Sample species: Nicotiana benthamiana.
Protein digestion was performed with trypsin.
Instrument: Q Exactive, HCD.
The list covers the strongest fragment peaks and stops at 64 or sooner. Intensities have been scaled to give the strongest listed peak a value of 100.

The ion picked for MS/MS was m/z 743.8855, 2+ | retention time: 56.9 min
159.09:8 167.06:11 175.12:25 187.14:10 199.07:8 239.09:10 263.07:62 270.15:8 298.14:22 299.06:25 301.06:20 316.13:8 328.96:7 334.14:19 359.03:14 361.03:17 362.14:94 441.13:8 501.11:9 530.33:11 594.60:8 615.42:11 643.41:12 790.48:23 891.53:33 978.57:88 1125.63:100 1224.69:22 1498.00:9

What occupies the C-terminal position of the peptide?
Arginine, symbol R.

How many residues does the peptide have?
It contains 12 residues.

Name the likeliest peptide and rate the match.
- M[Oxidation]DVFSTFIELLR - very high

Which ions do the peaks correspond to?
y9 (1125.63), b3 (362.14), y8 (978.57), b2 (263.07), y7 (891.53), y1 (175.12), y6 (790.48), b3-CH4SO (298.14), y10 (1224.69), a3 (334.14), y5 (643.41), y4 (530.33), b2-CH4SO (199.07)

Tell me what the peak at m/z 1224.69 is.
At m/z 1224.69: y10, corresponding to the last 10 residues (VFSTFIELLR), charge 1+.

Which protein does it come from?
Cullin-associated NEDD8-dissociated protein 1 (LOC104214531, A0A1U7VL03, Nicotiana sylvestris), residues 388 to 399 (shared; other genes: 2).